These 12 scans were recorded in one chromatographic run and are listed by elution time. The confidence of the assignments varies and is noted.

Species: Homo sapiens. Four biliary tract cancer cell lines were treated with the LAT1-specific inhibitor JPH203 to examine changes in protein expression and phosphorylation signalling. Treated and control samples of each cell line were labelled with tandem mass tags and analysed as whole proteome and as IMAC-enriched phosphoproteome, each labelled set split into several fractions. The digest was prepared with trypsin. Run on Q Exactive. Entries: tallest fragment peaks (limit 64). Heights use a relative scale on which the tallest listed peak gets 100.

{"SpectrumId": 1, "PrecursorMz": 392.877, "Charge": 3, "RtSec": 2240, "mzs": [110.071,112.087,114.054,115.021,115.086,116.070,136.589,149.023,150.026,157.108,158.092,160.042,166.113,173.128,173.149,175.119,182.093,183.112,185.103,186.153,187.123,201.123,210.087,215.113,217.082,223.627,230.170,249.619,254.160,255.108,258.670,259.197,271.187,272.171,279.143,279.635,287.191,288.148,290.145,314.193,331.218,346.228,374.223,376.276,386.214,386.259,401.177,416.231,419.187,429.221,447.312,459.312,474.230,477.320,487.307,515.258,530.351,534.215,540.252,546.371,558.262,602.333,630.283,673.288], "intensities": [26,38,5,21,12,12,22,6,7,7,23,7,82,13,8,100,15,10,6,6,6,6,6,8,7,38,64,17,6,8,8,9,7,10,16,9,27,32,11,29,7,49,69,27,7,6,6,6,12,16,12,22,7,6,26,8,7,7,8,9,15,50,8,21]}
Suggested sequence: [TMT6plex]-GSLDQ[Deamidated]DRR, high
Calculated mass: 1175.6098 Da | Bonds covered: 7 of 7 | Precursor neutral mass: 1175.609 Da
Interpreted peaks:
  175.12 y_1+
  331.22 y_2+
  166.11 y_2++
  223.63 y_3++
  288.15 y_4++
  287.19 b_1+
  374.22 b_2+
  487.31 b_3+
  602.33 b_4+
  157.11 y_1-H2O+
  158.09 y_1-NH3+
  314.19 y_2-NH3+
  429.22 y_3-NH3+
  215.11 y_3-NH3++
  558.26 y_4-NH3+
  279.14 y_4-H2O++
  279.64 y_4-NH3++
  673.29 y_5-NH3+
  259.20 a_1+
  346.23 a_2+
  459.31 a_3+
  173.13 int SL-CO
  183.11 int SL-H2O
  201.12 int SL
  401.18 int Q[Deamidated]DR
  112.09 imm(R-NH3)
  230.17 whole tag

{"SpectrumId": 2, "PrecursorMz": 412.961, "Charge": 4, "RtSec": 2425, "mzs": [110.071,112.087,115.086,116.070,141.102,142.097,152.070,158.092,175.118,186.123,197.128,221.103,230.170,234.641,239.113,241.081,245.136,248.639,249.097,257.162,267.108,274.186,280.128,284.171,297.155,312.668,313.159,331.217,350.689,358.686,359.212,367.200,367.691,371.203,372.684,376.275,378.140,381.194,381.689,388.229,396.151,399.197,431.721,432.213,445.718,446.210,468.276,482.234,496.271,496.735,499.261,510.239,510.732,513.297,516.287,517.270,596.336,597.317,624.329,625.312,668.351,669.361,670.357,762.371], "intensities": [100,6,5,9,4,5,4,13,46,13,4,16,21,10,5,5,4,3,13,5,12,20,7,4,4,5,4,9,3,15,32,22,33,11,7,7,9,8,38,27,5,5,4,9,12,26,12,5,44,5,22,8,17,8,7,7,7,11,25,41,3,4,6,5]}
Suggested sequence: [TMT6plex]-EHQ[Deamidated]HEEIQNVR, fairly high
Calculated mass: 1647.8168 Da | Bonds covered: 10 of 10 | Precursor neutral mass: 1647.815 Da
Interpreted peaks:
  175.12 y_1+
  274.19 y_2+
  388.23 y_3+
  516.29 y_4+
  359.21 b_1+
  496.27 b_2+
  248.64 b_2++
  625.31 b_3+
  313.16 b_3++
  762.37 b_4+
  381.69 b_4++
  446.21 b_5++
  510.73 b_6++
  158.09 y_1-NH3+
  257.16 y_2-NH3+
  371.20 y_3-NH3+
  499.26 y_4-NH3+
  372.68 b_4-H2O++
  331.22 a_1+
  468.28 a_2+
  597.32 a_3+
  239.11 int HQ[Deamidated]-CO
  267.11 int HQ[Deamidated]
  378.14 int Q[Deamidated]HE-H2O
  396.15 int Q[Deamidated]HE
  110.07 imm(H)
  112.09 imm(R-NH3)
  230.17 whole tag

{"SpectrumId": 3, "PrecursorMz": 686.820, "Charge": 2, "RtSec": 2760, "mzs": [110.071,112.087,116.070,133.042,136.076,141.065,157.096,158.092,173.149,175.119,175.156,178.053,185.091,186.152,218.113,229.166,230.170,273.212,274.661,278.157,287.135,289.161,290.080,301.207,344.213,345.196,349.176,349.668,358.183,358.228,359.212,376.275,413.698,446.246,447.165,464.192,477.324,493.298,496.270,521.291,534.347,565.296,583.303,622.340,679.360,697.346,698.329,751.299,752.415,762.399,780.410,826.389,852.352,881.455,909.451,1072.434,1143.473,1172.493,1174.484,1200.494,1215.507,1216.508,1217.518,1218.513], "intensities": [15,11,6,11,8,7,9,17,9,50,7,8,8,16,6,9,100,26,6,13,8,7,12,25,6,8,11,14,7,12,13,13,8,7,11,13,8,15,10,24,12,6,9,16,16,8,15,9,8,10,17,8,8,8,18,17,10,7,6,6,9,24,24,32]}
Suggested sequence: [TMT6plex]-AGYTGTQ[Deamidated]C[Carbamidomethyl]ER, high
Calculated mass: 1371.6292 Da | Bonds covered: 8 of 9 | Precursor neutral mass: 1371.625 Da
Interpreted peaks:
  175.12 y_1+
  464.19 y_3+
  751.30 y_6+
  852.35 y_7+
  1072.43 y_9+
  301.21 b_1+
  358.23 b_2+
  521.29 b_3+
  622.34 b_4+
  679.36 b_5+
  780.41 b_6+
  909.45 b_7+
  158.09 y_1-NH3+
  287.14 y_2-NH3+
  447.17 y_3-NH3+
  762.40 b_6-H2O+
  273.21 a_1+
  493.30 a_3+
  752.42 a_6+
  881.46 a_7+
  112.09 imm(R-NH3)
  133.04 imm(C(cam))
  136.08 imm(Y)
  230.17 whole tag

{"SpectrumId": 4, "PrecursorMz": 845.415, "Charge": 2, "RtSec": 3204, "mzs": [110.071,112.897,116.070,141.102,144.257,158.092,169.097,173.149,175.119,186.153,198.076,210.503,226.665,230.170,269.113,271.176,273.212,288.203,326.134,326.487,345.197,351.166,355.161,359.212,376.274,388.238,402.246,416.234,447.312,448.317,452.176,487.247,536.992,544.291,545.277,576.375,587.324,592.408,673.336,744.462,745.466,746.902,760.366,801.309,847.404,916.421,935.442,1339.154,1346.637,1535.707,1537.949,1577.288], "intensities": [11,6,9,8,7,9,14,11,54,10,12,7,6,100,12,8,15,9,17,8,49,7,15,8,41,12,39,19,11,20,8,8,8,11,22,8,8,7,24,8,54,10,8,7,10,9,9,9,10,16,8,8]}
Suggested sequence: [TMT6plex]-DAQ[Deamidated]QSSSPAADNLR, medium; alternatively [TMT6plex]-DAQQ[Deamidated]SSSPAADNLR, very low
Precursor neutral mass: 1688.815 Da
Interpreted peaks (best match):
  175.12 y_1+
  288.20 y_2+
  402.25 y_3+
  345.20 b_1+
  416.23 b_2+
  545.28 b_3+
  673.34 b_4+
  760.37 b_5+
  847.40 b_6+
  158.09 y_1-NH3+
  271.18 y_2-NH3+
  916.42 b_7-H2O+
  388.24 a_2+
  355.16 int PAAD
  230.17 whole tag

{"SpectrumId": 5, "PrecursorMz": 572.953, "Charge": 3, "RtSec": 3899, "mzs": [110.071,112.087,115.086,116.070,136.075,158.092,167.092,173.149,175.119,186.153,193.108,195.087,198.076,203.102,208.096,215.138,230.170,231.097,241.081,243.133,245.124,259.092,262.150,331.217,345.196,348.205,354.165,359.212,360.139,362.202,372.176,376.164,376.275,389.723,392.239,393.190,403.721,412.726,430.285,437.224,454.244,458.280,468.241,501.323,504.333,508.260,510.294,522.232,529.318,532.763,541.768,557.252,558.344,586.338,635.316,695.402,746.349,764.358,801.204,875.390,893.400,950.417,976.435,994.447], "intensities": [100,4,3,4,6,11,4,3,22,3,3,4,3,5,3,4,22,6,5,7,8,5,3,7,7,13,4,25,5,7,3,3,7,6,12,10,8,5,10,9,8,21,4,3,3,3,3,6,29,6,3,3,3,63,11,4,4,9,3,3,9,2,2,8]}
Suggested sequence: [TMT6plex]-EVAGHTEQ[Deamidated]LQ[Deamidated]MSR, high
Calculated mass: 1715.8351 Da | Bonds covered: 12 of 12 | Precursor neutral mass: 1715.837 Da
Interpreted peaks:
  175.12 y_1+
  262.15 y_2+
  393.19 y_3+
  522.23 y_4+
  635.32 y_5+
  764.36 y_6+
  893.40 y_7+
  994.45 y_8+
  359.21 b_1+
  458.28 b_2+
  529.32 b_3+
  586.34 b_4+
  362.20 b_5++
  412.73 b_6++
  541.77 b_8++
  158.09 y_1-NH3+
  245.12 y_2-NH3+
  376.16 y_3-NH3+
  746.35 y_6-H2O+
  875.39 y_7-H2O+
  976.44 y_8-H2O+
  557.25 y_9-H2O++
  403.72 b_6-H2O++
  468.24 b_7-H2O++
  532.76 b_8-H2O++
  331.22 a_1+
  430.29 a_2+
  501.32 a_3+
  558.34 a_4+
  167.09 int GH-CO
  195.09 int GH
  203.10 int TE-CO
  215.14 int Q[Deamidated]L-CO
  231.10 int TE
  241.08 int EQ[Deamidated]-H2O
  243.13 int Q[Deamidated]L
  259.09 int EQ[Deamidated]
  354.17 int EQ[Deamidated]L-H2O
  360.14 int TEQ[Deamidated]
  372.18 int EQ[Deamidated]L
  110.07 imm(H)
  112.09 imm(R-NH3)
  230.17 whole tag

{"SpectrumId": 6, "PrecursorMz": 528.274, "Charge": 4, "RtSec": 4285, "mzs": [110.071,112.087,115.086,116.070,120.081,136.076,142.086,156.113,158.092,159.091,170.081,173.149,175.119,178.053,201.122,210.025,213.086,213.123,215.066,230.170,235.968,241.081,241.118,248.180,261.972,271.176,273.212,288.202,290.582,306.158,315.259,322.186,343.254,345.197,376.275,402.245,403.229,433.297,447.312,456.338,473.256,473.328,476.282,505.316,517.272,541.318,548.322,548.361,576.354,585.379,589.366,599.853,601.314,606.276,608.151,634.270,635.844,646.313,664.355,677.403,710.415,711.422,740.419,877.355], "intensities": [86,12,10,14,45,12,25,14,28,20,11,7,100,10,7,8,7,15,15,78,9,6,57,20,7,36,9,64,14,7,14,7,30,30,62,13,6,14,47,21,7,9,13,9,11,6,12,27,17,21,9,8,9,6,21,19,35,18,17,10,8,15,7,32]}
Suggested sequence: [TMT6plex]-LLETTDRPDGHQ[Deamidated]NN[Deamidated]LR, medium; alternatively [TMT6plex]-LLETTDRPDGHQ[Deamidated]N[Deamidated]NLR, very low; alternatively [TMT6plex]-LLETTDRPDGHQN[Deamidated]N[Deamidated]LR, very low
Precursor neutral mass: 2109.067 Da
Interpreted peaks (best match):
  175.12 y_1+
  288.20 y_2+
  403.23 y_3+
  517.27 y_4+
  646.31 y_5+
  343.25 b_1+
  456.34 b_2+
  585.38 b_3+
  635.84 b_9++
  664.36 b_10++
  158.09 y_1-NH3+
  271.18 y_2-NH3+
  315.26 a_1+
  110.07 imm(H)
  112.09 imm(R-NH3)
  230.17 whole tag

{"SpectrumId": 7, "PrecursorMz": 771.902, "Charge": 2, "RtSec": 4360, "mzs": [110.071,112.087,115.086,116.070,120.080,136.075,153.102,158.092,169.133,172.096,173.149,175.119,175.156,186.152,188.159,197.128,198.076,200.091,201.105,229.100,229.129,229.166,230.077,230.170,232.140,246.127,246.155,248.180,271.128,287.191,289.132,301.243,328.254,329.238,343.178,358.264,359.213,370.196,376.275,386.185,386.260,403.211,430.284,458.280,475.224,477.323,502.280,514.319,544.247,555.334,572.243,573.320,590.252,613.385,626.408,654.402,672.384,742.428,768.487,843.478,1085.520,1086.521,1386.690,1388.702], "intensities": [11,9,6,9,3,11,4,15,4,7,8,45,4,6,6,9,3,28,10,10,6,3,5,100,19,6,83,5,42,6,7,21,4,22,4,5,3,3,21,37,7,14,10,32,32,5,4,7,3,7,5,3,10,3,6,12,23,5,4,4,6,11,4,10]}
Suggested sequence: [TMT6plex]-VQ[Deamidated]PVIGEN[Deamidated]GGDAR, high
Calculated mass: 1541.7888 Da | Bonds covered: 8 of 12 | Precursor neutral mass: 1541.789 Da
Interpreted peaks:
  175.12 y_1+
  246.16 y_2+
  475.22 y_5+
  590.25 y_6+
  1085.52 y_11+
  329.24 b_1+
  458.28 b_2+
  555.33 b_3+
  654.40 b_4+
  158.09 y_1-NH3+
  229.13 y_2-NH3+
  572.24 y_6-H2O+
  301.24 a_1+
  430.28 a_2+
  626.41 a_4+
  230.08 int N[Deamidated]GG
  112.09 imm(R-NH3)
  230.17 whole tag

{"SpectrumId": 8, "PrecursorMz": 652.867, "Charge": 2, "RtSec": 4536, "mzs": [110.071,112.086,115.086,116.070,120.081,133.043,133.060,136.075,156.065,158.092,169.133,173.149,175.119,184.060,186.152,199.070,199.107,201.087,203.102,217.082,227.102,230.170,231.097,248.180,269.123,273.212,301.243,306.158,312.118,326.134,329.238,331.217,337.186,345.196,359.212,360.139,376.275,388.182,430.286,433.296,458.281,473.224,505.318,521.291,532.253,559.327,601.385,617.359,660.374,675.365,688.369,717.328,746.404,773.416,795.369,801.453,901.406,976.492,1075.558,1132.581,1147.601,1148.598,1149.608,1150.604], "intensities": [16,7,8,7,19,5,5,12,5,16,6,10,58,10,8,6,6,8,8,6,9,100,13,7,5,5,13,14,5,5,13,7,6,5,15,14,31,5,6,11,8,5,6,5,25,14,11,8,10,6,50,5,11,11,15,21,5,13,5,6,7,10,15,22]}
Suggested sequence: [TMT6plex]-VTQ[Deamidated]EIVTER, high
Calculated mass: 1303.7186 Da | Bonds covered: 6 of 8 | Precursor neutral mass: 1303.719 Da
Interpreted peaks:
  175.12 y_1+
  617.36 y_5+
  746.40 y_6+
  976.49 y_8+
  329.24 b_1+
  430.29 b_2+
  559.33 b_3+
  688.37 b_4+
  801.45 b_5+
  158.09 y_1-NH3+
  388.18 y_3-NH3+
  301.24 a_1+
  660.37 a_4+
  360.14 int TQ[Deamidated]E
  473.22 int TQ[Deamidated]EI
  112.09 imm(R-NH3)
  230.17 whole tag

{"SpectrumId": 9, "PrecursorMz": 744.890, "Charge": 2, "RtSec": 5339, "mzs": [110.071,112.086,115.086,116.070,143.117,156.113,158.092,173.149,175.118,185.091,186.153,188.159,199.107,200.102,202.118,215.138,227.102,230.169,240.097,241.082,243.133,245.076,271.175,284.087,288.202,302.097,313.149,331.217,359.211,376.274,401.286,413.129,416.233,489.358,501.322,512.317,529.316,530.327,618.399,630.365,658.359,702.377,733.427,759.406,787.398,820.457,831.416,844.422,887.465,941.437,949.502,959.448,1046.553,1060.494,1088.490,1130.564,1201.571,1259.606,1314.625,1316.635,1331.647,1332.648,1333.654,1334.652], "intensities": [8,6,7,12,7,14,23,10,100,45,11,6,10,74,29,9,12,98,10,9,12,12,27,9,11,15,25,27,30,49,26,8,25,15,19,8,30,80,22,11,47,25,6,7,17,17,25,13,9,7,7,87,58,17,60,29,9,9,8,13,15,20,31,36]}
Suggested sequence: [TMT6plex]-EGLEEGDQ[Deamidated]ILR, high
Calculated mass: 1487.7670 Da | Bonds covered: 10 of 10 | Precursor neutral mass: 1487.765 Da
Interpreted peaks:
  175.12 y_1+
  288.20 y_2+
  401.29 y_3+
  530.33 y_4+
  702.38 y_6+
  831.42 y_7+
  1130.56 y_10+
  359.21 b_1+
  416.23 b_2+
  529.32 b_3+
  658.36 b_4+
  787.40 b_5+
  844.42 b_6+
  959.45 b_7+
  1088.49 b_8+
  1201.57 b_9+
  158.09 y_1-NH3+
  271.18 y_2-NH3+
  512.32 y_4-H2O+
  941.44 b_7-H2O+
  331.22 a_1+
  501.32 a_3+
  630.37 a_4+
  759.41 a_5+
  1060.49 a_8+
  215.14 int LE-CO
  243.13 int LE
  245.08 int DQ[Deamidated]
  284.09 int EGD-H2O
  302.10 int EGD
  112.09 imm(R-NH3)
  230.17 whole tag

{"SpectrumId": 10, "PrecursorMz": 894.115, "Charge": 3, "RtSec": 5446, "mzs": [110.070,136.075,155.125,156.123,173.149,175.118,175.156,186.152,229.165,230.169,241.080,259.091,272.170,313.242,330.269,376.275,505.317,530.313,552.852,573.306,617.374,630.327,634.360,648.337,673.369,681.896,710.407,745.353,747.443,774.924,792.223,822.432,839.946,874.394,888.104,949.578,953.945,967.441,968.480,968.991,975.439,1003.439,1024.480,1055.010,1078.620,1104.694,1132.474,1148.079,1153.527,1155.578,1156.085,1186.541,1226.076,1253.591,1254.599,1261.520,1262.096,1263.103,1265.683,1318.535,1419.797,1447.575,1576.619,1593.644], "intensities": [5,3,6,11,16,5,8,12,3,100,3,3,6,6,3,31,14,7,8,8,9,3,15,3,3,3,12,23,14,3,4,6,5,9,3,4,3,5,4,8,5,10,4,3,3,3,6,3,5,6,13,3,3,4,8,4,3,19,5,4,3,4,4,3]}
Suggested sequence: [TMT6plex]-DK[Succinyl]GDEEEEGEEK[TMT6plex]LEEK[TMT6plex], fairly high
Calculated mass: 2679.3219 Da | Bonds covered: 14 of 15 | Precursor neutral mass: 2679.323 Da
Interpreted peaks:
  376.28 y_1+
  505.32 y_2+
  634.36 y_3+
  747.44 y_4+
  1104.69 y_5+
  552.85 y_5++
  617.37 y_6++
  681.90 y_7++
  1419.80 y_8+
  710.41 y_8++
  774.92 y_9++
  968.48 y_12++
  573.31 b_2+
  630.33 b_3+
  745.35 b_4+
  874.39 b_5+
  1003.44 b_6+
  1132.47 b_7+
  1261.52 b_8+
  1318.54 b_9+
  1447.58 b_10+
  1576.62 b_11+
  967.44 b_12++
  673.37 y_7-NH3++
  975.44 a_6+
  888.10 prec-H2O+++
  230.17 whole tag

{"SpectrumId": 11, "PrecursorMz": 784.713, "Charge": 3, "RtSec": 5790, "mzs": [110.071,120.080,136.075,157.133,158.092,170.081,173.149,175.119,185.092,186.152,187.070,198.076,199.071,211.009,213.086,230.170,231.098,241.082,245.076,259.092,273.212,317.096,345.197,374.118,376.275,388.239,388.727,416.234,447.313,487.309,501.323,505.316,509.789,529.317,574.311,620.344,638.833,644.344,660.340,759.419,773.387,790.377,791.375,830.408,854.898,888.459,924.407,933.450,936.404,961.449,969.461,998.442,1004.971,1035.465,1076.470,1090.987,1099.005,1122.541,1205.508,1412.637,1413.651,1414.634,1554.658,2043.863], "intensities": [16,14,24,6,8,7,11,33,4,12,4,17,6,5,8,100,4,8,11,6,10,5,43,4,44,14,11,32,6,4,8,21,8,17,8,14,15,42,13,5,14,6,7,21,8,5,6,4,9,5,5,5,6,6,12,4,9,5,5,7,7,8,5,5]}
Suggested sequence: [TMT6plex]-DAIN[Deamidated]Q[Deamidated]GMDEELERDEK[TMT6plex], high
Calculated mass: 2351.1204 Da | Bonds covered: 14 of 15 | Precursor neutral mass: 2351.117 Da
Interpreted peaks:
  376.28 y_1+
  505.32 y_2+
  620.34 y_3+
  388.73 y_4++
  509.79 y_6++
  574.31 y_7++
  638.83 y_8++
  790.38 y_11++
  854.90 y_12++
  345.20 b_1+
  416.23 b_2+
  529.32 b_3+
  644.34 b_4+
  773.39 b_5+
  830.41 b_6+
  961.45 b_7+
  1076.47 b_8+
  1205.51 b_9+
  924.41 b_14++
  487.31 y_2-H2O+
  759.42 y_4-NH3+
  888.46 y_5-NH3+
  388.24 a_2+
  501.32 a_3+
  933.45 a_7+
  187.07 int Q[Deamidated]G
  231.10 int EE-CO
  241.08 int EE-H2O
  245.08 int N[Deamidated]Q[Deamidated]
  259.09 int EE
  374.12 int DEE
  230.17 whole tag

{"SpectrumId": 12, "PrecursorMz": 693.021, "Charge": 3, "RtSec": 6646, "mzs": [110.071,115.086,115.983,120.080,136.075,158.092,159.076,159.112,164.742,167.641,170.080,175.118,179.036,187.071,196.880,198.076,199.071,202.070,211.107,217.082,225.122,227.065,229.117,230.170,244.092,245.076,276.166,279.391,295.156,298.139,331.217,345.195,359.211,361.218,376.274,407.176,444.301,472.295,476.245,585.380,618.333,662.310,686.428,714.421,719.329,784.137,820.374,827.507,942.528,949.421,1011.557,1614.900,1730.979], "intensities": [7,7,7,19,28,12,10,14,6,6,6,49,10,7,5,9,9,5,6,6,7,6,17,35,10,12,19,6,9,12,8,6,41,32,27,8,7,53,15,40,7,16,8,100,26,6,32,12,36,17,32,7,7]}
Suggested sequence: [TMT6plex]-ELLELDSVETGGQ[Deamidated]DSVR, high
Calculated mass: 2076.0425 Da | Bonds covered: 13 of 16 | Precursor neutral mass: 2076.041 Da
Interpreted peaks:
  175.12 y_1+
  361.22 y_3+
  476.25 y_4+
  662.31 y_6+
  719.33 y_7+
  820.37 y_8+
  949.42 y_9+
  359.21 b_1+
  472.30 b_2+
  585.38 b_3+
  714.42 b_4+
  827.51 b_5+
  942.53 b_6+
  158.09 y_1-NH3+
  1011.56 b_7-H2O+
  331.22 a_1+
  444.30 a_2+
  686.43 a_4+
  159.08 int TG
  187.07 int GQ[Deamidated]
  217.08 int Q[Deamidated]D-CO
  229.12 int LD
  244.09 int GGQ[Deamidated]
  245.08 int Q[Deamidated]D
  230.17 whole tag